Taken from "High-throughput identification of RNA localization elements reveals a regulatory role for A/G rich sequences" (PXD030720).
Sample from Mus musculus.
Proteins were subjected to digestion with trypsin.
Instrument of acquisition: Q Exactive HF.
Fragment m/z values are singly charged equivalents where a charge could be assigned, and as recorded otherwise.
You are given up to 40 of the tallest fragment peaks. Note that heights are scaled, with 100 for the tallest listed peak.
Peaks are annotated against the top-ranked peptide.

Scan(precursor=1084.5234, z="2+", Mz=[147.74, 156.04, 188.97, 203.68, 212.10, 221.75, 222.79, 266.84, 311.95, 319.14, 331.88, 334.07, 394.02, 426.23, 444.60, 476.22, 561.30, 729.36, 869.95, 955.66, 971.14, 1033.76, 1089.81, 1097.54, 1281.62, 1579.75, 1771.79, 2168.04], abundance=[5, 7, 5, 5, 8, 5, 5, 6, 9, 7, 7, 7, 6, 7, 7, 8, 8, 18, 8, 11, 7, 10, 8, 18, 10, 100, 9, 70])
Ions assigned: 319.14 (y(2) +HY), 1097.54 (y(12)), 1281.62 (y(14) +PS), 1579.75 (y(17) +PNS), 426.23 (b(4)), 2168.04 (p), 212.10 (GPG internal), 476.22 (PNTY internal)
Ranking:
1. LPNTYPNSPSPGPGGLGGSVHY, toss-up, 60%
2. anything else, toss-up, 40%
Precursor neutral mass: 2167.032 Da